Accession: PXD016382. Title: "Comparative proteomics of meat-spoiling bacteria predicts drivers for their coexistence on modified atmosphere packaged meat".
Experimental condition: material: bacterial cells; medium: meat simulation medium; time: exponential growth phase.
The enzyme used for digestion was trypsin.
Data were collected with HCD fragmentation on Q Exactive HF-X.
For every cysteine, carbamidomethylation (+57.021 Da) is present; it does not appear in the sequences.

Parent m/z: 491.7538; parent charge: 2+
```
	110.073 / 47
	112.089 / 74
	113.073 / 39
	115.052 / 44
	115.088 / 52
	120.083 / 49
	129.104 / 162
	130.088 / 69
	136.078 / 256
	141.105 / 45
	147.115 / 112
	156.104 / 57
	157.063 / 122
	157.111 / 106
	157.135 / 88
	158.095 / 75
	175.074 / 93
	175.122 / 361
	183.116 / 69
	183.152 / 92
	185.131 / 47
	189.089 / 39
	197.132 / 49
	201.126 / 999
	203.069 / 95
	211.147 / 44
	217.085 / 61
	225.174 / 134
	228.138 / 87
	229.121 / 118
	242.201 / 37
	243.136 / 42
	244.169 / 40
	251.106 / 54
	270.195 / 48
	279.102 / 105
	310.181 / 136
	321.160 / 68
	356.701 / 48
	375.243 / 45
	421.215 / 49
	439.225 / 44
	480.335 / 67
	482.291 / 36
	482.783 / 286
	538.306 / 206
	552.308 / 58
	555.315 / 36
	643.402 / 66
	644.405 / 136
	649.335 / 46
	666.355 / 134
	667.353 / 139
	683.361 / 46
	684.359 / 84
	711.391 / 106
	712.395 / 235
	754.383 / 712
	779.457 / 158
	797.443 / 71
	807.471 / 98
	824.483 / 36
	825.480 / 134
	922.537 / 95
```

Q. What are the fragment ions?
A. 175.12 = y1 +R | 375.24 = y3 +TV | 538.31 = y4 +Y | 667.35 = y5 +E | 754.38 = y6 +S | 229.12 = b2 +DI | 157.11 = y1-H2O | 158.10 = y1-NH3 | 649.34 = y5-H2O | 201.13 = a2 | 112.09 = imm. R-NH3 | 136.08 = imm. Y

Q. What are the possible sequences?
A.
1) DISEYTVR (0.98)
Likely also present: RLPIYYR/2 at m/z 490.79, with 270.20 = b2 | 480.34 = b4 | 643.40 = b5 | 711.39 = y5 | 824.48 = y6